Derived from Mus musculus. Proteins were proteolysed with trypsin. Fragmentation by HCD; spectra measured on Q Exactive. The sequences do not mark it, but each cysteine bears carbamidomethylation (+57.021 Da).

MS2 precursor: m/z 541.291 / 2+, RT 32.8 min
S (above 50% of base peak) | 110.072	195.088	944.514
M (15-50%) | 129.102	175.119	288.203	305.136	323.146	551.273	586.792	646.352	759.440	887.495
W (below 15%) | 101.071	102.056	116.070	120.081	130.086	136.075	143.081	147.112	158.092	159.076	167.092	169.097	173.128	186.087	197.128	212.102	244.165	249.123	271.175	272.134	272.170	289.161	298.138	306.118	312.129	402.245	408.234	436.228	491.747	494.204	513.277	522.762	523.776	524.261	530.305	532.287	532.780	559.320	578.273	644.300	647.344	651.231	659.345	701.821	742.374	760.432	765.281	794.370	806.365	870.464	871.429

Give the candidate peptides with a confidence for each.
{"HGQISAAELR": 0.99}

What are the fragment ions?
101.07 [imm. Q], 102.06 [imm. E], 110.07 [imm. H], 143.08 [internal AA], 158.09 [y1-NH3], 159.08 [internal SA], 167.09 [a2], 175.12 [y1], 186.09 [internal GQ], 195.09 [b2], 271.18 [y2-NH3], 288.20 [y2], 305.14 [b3-H2O], 306.12 [b3-NH3], 323.15 [b3], 408.23 [a4], 436.23 [b4], 532.29 [precursor-H2O²⁺], 532.78 [precursor-NH3²⁺], 559.32 [y5], 646.35 [y6], 759.44 [y7], 870.46 [y8-NH3], 887.50 [y8], 944.51 [y9]

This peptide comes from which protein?
Zinc finger protein 292 (Zfp292, Q9Z2U2), residues 892 to 901.

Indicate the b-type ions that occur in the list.
b2, b3 and b4.

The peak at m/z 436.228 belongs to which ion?
m/z: 436.228 | Ion: b4 | Description: the first 4 residues (HGQI), charge 1+

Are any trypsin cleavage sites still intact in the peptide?
No site was missed.